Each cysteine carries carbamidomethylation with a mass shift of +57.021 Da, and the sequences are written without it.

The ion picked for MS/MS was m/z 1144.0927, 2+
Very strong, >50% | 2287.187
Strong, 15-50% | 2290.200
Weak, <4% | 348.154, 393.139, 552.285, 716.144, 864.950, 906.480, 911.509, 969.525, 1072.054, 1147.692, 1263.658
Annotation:
y5 552.285
y9 906.480
y18++ 969.525
b8 911.509
precursor 2287.187
Ranked matches:
1. VSYPITHIDNIQPGSIGHNPK 0.60
Neutral mass: 2286.171 Da

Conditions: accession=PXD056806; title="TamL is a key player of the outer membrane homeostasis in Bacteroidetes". Species sampled: Flavobacterium johnsoniae. Experimental condition: medium: CYE medium. The protease here was trypsin. MS instrument: timsTOF Pro.